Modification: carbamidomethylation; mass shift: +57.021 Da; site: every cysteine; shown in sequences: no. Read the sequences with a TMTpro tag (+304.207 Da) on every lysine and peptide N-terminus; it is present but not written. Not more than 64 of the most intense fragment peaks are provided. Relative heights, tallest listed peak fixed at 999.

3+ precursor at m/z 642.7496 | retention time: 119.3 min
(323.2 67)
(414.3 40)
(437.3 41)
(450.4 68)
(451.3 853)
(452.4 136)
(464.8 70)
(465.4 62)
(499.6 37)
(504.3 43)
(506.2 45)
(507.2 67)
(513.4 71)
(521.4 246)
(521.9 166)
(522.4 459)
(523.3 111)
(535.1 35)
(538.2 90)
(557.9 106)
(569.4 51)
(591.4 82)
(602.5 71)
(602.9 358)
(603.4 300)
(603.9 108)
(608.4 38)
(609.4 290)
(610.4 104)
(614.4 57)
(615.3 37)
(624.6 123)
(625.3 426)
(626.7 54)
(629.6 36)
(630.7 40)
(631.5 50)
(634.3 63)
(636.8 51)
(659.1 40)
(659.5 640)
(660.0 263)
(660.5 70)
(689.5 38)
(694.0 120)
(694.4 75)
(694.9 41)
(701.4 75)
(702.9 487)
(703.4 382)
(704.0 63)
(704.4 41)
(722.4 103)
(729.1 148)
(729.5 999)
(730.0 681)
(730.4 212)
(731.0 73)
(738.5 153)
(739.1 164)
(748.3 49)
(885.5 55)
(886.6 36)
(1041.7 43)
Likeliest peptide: LVLLNAIYLSAK
Match confidence: 0.99
Runners-up: none
Formula: C79[13C]14H158N16[15N]4O22 | Monoisotopic mass: 1925.2211 Da | Error: +3.1 ppm | Matched intensity: 53% | Cleavages seen: 6 of 11 | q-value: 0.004 | Observed mass: 1925.227 Da | Order not shown by the fragments: L1-A6
Peaks accounted for: y1 (451.3) | y1 M+1 (452.4) | b6++ (464.8) | b7++ (521.4) | y2 (522.4) | y2 M+1 (523.3) | y3-H2O (591.4) | a3 (602.5) | b8++ (602.9) | y3 (609.4) | y3 M+1 (610.4) | b9++ (659.5) | b10-H2O++ (694.0) | b10++ (702.9) | y4 (722.4) | b11-H2O++ (729.5) | b11++ (738.5) | y5 (885.5) | y5 M+1 (886.6) | b7 (1041.7)

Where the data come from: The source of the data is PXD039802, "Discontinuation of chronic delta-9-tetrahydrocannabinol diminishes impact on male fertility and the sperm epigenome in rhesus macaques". The material is from Macaca mulatta. Digested with trypsin. Recorded on Orbitrap Fusion. Fragments were measured at unit resolution, so match them within 0.5 m/z.